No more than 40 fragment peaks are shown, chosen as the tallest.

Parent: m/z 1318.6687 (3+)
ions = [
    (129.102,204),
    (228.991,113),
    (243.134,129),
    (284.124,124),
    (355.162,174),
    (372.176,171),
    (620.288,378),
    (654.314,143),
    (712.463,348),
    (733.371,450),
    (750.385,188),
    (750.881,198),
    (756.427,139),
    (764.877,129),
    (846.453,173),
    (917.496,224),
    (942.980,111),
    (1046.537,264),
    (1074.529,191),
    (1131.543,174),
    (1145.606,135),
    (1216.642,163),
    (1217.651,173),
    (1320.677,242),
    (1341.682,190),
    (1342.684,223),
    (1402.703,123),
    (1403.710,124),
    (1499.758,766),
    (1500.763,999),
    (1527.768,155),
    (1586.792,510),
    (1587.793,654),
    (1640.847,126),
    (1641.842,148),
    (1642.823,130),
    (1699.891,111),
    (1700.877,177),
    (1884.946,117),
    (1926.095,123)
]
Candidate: KLDLTGQSC[+57.0215]AGPLGELSGVLEEISPGEAVEAILGDEATK
Conf.: 0.90
Runners-up: none
Modifications: carbamidomethylation on C9
Elemental formula: C169H281N43O63S
Precursor error: +0.4 ppm
Share of listed intensity explained: 81%
Bonds covered: 16 of 38
Ion assignments:
129.10 → y1-H2O
243.13 → internal EL
284.12 → internal PGE
355.16 → internal PGEA
372.18 → internal LEE
620.29 → y6
733.37 → y7
750.39 → y15^2
750.88 → y15^2 isotope
756.43 → b7
846.45 → y8
917.50 → y9
1046.54 → y10
1074.53 → b10
1131.54 → b11
1145.61 → y11
1216.64 → y12
1217.65 → y12 isotope
1341.68 → b13
1342.68 → b13 isotope
1402.70 → y14
1403.71 → y28-NH3^2
1499.76 → y15
1500.76 → y15 isotope
1586.79 → y16
1587.79 → y16 isotope
1640.85 → b16
1641.84 → b16 isotope
1699.89 → y17

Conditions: The digestion used trypsin. Mass spectrometer Orbitrap Exploris 480, fragmentation HCD.